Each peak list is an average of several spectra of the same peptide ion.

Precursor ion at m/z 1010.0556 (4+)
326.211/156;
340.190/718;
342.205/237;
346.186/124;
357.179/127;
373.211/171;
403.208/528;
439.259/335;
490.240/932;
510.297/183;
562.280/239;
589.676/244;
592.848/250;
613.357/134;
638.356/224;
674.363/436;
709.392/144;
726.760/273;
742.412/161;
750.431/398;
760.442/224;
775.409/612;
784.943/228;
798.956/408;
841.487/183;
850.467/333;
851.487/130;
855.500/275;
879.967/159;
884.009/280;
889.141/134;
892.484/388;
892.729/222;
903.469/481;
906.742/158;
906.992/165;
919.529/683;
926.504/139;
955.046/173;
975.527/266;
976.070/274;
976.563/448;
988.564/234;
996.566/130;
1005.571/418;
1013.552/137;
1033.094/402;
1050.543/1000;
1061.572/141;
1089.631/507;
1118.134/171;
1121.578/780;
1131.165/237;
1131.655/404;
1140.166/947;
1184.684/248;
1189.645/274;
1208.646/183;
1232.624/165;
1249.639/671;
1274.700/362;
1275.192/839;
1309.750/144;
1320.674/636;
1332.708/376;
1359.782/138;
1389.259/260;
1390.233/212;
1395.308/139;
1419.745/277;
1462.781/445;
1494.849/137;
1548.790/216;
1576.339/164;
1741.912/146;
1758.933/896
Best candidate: LGVPKDQLHPVPAMLLGALNLTPIEVAQAFQTIASGGNR, probability 99%
PTMs: none
Formula: C181H298N50O52S
Calculated monoisotopic mass: 4036.1932 Da
Matched intensity: 67%
Bonds covered: 23 of 38
Organism: Escherichia coli
Stretches of unproven order: L1-H9, P10-V11, P12-M14, P23-I24, I33-A34, G37-R39
Peak annotations:
mz,ion
1050.543,y10
1140.166,b22^2
490.240,y5
1758.933,y17
1121.578,y11
340.190,internal PIE
919.529,b18^2
1249.639,y12
1320.674,y13
775.409,y8
403.208,y4
1089.631,b21^2
903.469,y9
976.563,b19^2 iso1
674.363,y7
798.956,b15^2
1131.655,b22-17^2
1033.094,b20^2
439.259,internal PIEV
884.009,b17^2
1419.745,y14
855.500,b16^2
976.070,b19^2
726.760,b21^3
592.848,b11^2
1184.684,b11
589.676,b17^3
342.205,internal IEV
988.564,b9
638.356,internal PIEVAQ
760.442,b22^3
1548.790,y15
510.297,internal PIEVA
373.211,internal TIAS
742.412,b14^2
879.967,y17^2
1741.912,y17-17
1309.750,b25^2
613.357,b18^3
996.566,b29^3
357.179,internal DQL
346.186,y3

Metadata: The sample was obtained from Escherichia coli. Peptide fragmentation: HCD.